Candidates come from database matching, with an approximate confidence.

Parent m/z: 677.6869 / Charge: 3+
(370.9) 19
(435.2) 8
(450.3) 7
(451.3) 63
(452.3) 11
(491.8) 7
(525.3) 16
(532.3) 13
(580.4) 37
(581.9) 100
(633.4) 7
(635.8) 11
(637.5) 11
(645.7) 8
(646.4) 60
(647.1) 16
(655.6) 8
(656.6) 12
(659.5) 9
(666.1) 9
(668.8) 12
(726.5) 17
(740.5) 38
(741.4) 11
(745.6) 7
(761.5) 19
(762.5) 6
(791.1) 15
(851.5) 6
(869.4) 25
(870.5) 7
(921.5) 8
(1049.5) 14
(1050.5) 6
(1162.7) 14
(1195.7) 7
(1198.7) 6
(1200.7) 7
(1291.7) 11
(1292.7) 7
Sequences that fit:
* (tmtpro)-NLTQC(cam)QLEC(cam)EK(tmtpro) (0.99)
Chemical formula: C72[13C]14H145N19[15N]4O28S2; Calculated mass: 2030.0422 Da; Explained intensity: 84%; Bonds covered: 9 of 10; Protein: Progesterone-induced-blocking factor 1 (PIBF1, Q8WXW3); Protein positions: 480-490; Taxon: Homo sapiens; Measured neutral mass: 2030.039 Da
Annotation: b7²⁺ (581.9), y1 (451.3), b8²⁺ (646.4), y3 (740.5), y2 (580.4), y4 (869.4), y3²⁺ (370.9), b4 (761.5), b9²⁺ (726.5), b6²⁺ (525.3), b10²⁺ (791.1), b7 (1162.7), b6 (1049.5), b2 (532.3), y1 13C (452.3), y7²⁺ (635.8), b8 (1291.7), y3 13C (741.4), b8-H2O²⁺ (637.5), y4²⁺ (435.2), b5 (921.5), y4 13C (870.5), b8 13C (1292.7), b3 (633.4), y5²⁺ (491.8), b4 13C (762.5), y4-H2O (851.5), b6 13C (1050.5)

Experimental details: Source species: Homo sapiens. Sample conditions: strain: HEK293A; material: cells; extract: streptavidin pulldown of biotinylated proteins; multiplexed conditions: Galphaq(Q209L)-TurboID, Galphaq(wild type)-TurboID, TurboID-CaaX control. Digestion of the proteins employed trypsin. MS instrument: Orbitrap Fusion | fragmentation: CID. Fragment masses are of low resolution, good to about 0.5 m/z.